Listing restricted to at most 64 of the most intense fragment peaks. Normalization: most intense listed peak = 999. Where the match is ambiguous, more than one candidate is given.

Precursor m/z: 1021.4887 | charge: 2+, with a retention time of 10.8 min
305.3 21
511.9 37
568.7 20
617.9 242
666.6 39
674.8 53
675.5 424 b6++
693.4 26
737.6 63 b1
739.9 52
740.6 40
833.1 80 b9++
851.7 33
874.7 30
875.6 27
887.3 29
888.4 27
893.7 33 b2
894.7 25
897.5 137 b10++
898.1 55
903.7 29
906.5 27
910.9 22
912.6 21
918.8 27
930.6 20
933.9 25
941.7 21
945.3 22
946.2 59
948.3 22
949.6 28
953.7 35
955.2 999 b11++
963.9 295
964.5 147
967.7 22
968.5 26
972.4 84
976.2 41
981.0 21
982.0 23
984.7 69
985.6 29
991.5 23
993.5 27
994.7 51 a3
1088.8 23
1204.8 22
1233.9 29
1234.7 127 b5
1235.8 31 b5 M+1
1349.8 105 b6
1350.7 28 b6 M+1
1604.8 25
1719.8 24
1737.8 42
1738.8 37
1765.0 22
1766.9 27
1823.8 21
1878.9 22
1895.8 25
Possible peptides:
  (itraq8)-K(itraq8)REPDDEGEEDD: 0.99
Monoisotopic mass: 2040.9697 Da
Intensity explained: 48%
Backbone bonds with an ion: 7 of 11
Protein: Acidic leucine-rich nuclear phosphoprotein 32 family member (Anp32a, A0ABK0L5R2)
Observed mass: 2040.963 Da

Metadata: The sample comes from Rattus rattus. The sample: material: INS-1E insulinoma cells; strain: INS-1E. The sample was digested using trypsin. Mass spectrometer: LTQ Orbitrap Velos. Fragmentation method: CID. Expect fragment mass errors of up to 0.5 m/z.